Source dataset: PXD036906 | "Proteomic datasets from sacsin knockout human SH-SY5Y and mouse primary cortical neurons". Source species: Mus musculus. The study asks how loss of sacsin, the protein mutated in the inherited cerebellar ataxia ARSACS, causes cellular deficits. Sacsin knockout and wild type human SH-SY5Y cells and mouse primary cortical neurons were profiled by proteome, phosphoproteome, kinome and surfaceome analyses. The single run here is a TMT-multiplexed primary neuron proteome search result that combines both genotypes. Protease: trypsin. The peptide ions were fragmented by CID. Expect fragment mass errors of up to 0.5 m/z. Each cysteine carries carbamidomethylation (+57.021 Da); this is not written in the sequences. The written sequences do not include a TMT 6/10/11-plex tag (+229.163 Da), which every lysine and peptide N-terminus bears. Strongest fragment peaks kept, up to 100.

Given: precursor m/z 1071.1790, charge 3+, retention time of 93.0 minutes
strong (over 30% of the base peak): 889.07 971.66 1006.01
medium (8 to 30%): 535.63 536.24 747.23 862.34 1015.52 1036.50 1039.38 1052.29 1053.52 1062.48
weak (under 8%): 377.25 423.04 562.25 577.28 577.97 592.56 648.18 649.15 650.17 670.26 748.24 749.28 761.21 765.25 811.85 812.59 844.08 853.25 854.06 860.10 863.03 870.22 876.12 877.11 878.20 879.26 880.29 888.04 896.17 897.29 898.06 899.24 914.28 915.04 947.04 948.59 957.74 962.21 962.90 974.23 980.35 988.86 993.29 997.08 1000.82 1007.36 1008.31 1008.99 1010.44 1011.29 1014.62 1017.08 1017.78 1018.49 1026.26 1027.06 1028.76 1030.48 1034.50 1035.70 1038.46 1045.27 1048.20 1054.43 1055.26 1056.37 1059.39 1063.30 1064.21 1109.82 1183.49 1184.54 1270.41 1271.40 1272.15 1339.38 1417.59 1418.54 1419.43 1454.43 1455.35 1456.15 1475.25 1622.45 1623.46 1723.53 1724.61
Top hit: FGQSPSCACDDPATAFSLPPEVATSTLR
Confidence: 0.99
Alternative assignments: n/a
Modifications: only the fixed ones | Molecular formula: C135[13C]4H216N35[15N]O47S2 | Calculated monoisotopic mass: 3210.5165 Da | Mass error: -0.4 ppm | Explained intensity: 62% | Neutral mass: 3210.515 Da | Order not fixed by the main ion series: F1-Q3, P5-D10, P12-A13, A15-F16, P19-E21, A23-R28
Marked peaks:
535.63: y10²⁺
562.25: b3
648.18: y6
649.15: b4
650.17: b4 iso1
747.23: y7
748.24: y7 iso1
853.25: b14-H2O²⁺
862.34: b14²⁺
889.07: b15-H2O²⁺
962.21: b16-H2O²⁺
971.66: b16²⁺
1006.01: b17-H2O²⁺
1052.29: y10-H2O
1053.52: y10-NH3
1054.43: y10-NH3 iso1
1062.48: b18-H2O²⁺
1183.49: y11
1184.54: y11 iso1
1270.41: y12
1271.40: y12 iso1
1339.38: b10
1454.43: b11
1455.35: b11 iso1
1622.45: b13
1623.46: b13 iso1
1723.53: b14